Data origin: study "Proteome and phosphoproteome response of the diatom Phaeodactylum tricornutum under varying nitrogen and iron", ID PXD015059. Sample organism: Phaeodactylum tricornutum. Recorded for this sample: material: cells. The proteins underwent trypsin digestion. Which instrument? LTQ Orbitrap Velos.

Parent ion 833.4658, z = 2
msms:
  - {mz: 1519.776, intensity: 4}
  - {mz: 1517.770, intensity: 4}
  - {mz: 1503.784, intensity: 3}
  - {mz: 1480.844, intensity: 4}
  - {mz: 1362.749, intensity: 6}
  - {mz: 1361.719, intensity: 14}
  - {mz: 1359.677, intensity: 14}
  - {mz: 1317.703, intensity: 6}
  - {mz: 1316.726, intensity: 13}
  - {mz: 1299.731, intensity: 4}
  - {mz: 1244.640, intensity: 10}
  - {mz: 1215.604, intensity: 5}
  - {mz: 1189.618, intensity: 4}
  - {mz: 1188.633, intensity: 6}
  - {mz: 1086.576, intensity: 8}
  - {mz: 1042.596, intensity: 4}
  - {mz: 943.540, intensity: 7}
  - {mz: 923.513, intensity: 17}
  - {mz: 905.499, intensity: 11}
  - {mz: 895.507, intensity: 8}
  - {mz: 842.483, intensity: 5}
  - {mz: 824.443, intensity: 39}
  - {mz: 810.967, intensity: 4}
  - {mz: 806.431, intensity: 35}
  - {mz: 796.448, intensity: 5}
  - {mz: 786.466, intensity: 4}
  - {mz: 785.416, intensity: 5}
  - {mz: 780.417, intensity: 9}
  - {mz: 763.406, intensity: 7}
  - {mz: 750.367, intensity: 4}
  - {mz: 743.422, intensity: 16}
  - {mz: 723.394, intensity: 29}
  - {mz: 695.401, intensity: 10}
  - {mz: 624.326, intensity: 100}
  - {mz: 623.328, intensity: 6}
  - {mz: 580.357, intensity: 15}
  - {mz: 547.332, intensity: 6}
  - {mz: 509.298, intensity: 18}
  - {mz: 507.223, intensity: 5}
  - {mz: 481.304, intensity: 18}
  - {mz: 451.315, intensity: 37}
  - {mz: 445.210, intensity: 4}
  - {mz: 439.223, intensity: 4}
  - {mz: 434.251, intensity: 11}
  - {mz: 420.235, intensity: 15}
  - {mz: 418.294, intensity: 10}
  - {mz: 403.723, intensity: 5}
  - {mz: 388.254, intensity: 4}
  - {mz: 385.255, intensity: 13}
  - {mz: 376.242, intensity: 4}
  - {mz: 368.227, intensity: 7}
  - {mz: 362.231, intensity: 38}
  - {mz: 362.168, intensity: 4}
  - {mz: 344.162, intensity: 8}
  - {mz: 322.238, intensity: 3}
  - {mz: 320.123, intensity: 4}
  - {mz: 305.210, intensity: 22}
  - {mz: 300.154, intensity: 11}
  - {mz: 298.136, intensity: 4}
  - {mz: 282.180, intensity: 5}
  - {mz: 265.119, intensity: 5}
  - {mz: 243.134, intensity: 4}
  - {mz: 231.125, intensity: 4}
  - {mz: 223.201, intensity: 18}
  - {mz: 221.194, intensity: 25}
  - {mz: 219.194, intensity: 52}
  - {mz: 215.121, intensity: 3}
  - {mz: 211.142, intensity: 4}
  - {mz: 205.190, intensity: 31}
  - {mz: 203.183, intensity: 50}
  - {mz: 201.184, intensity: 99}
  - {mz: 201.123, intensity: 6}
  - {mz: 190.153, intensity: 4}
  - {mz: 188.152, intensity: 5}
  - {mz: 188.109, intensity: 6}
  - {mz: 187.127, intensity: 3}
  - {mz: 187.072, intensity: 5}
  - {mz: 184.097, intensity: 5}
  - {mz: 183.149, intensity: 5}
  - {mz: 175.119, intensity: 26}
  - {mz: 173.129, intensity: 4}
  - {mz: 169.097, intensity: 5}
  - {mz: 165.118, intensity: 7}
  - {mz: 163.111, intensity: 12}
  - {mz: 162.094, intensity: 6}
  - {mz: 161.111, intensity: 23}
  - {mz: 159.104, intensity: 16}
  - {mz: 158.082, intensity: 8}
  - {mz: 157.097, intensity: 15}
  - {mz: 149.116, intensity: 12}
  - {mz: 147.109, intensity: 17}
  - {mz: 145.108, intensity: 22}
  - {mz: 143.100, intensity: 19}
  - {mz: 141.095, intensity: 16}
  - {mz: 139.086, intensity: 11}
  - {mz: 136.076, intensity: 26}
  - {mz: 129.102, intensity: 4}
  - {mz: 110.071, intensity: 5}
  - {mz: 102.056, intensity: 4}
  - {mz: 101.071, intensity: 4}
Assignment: [iTRAQ8plex]-GFDVTVYEK[iTRAQ8plex]
Assignment confidence: 99%
Not ruled out: -
Modifications: an iTRAQ 8-plex tag on the N-terminus and an iTRAQ 8-plex tag on K9; Chemical formula: C63[13C]14H120N16[15N]2O22; Monoisotopic mass: 1664.9235 Da; Error: -3.9 ppm; Explained intensity: 36%; Cleavages seen: 8 of 8; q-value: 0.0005; From protein: Uncharacterized protein (PTTT1_LOCUS5217, A0A8J9SNP7); Order taken from the database: none
Ions assigned: 136.076 imm Y, 305.210 intact tag, 362.168 FDV internal, 362.231 b1+, 451.315 y1+, 481.304 a2+, 509.298 b2+, 580.357 y2+, 624.326 b3+, 695.401 a4+, 723.394 b4+, 743.422 y3+, 796.448 a5+, 806.431 b5-H2O+, 824.443 b5+, 842.483 y4+, 905.499 b6-H2O+, 923.513 b6+, 943.540 y5+, 1042.596 y6+, 1086.576 b7+, 1215.604 b8+